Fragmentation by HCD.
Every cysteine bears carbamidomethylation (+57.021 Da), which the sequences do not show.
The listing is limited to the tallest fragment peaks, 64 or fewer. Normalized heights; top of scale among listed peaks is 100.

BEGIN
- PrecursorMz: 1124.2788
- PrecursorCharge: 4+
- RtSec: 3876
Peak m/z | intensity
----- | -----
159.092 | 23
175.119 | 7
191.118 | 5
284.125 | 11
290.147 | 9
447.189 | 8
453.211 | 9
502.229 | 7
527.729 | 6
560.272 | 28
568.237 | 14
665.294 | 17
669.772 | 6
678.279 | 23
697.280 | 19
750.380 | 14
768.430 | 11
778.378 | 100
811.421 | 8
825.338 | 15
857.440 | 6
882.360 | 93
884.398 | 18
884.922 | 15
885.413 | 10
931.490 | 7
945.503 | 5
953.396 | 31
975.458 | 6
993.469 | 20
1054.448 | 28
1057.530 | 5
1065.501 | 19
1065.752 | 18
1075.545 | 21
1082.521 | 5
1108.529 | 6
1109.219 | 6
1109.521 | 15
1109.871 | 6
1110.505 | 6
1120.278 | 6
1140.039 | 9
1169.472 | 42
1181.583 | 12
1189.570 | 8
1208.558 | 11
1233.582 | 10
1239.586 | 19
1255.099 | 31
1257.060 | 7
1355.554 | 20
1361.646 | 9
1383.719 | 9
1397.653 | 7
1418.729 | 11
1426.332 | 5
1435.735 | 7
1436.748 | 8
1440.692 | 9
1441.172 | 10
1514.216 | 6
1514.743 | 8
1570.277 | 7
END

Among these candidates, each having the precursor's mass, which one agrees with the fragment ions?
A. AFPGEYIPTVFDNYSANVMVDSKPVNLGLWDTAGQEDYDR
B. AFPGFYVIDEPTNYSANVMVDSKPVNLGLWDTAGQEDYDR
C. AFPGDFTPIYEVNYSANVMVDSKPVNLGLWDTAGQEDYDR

A (AFPGEYIPTVFDNYSANVMVDSKPVNLGLWDTAGQEDYDR). How many b and y ions match? 25 for A, 20 for B and 21 for C.

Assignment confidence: 99%
Ions assigned: 778.378 is b7, 882.360 is y7, 1169.472 is y10, 953.396 is y8, 1255.099 is y22^2+, 560.272 is int(PGEYI), 1054.448 is y9, 678.279 is y11^2+, 159.092 is W immonium, 1075.545 is b10, 1355.554 is y11, 1239.586 is y33^3+, 697.280 is y5, 665.294 is b6, 825.338 is y6, 568.237 is y4, 750.380 is a7, 284.125 is int(PGE), 453.211 is y3, 1361.646 is y24^2+, 290.147 is y2, 1140.039 is y20^2+, 1440.692 is y26^2+, 1189.570 is y21^2+, 447.189 is int(PGEY), 1570.277 is b29^2+, 175.119 is y1, 502.229 is b5, 669.772 is y11-17^2+, 527.729 is y9^2+, 1057.530 is b10-18, 191.118 is a2, 1082.521 is y19^2+